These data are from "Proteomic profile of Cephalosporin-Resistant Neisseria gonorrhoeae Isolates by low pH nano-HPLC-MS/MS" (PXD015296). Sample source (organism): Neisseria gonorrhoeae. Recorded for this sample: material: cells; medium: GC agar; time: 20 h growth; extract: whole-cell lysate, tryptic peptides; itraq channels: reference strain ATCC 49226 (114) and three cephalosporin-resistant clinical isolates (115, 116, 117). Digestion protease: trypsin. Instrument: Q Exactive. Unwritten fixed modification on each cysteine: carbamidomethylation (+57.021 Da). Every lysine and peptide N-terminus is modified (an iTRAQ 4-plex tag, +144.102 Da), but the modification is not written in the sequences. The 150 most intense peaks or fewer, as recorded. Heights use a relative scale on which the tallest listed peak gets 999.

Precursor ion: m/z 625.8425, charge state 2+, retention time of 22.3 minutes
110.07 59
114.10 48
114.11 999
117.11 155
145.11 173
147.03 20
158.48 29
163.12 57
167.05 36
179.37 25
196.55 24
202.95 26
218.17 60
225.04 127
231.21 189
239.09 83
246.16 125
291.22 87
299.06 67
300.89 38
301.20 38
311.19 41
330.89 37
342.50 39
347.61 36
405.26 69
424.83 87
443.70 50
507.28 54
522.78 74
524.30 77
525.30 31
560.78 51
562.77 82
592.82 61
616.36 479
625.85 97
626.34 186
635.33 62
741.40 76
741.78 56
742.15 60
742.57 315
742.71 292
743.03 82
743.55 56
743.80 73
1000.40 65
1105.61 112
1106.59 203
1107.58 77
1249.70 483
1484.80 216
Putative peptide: TFNQPNNK - very strong
Formula: C49[13C]6H87N15[15N]2O16 | Theoretical neutral mass: 1249.6659 Da | Explained intensity: 37% | Neutral mass: 1249.670 Da | Residues whose order the peaks leave open: F2-N3, P5-N6
Fragment matches: reporter at 114.10 | reporter at 114.11 | reporter at 117.11 | intact tag at 145.11 | a1 at 218.17 | b1 at 246.16 | y1 at 291.22 | y2 at 405.26 | b3 at 507.28 | y4 at 616.36 | b4 at 635.33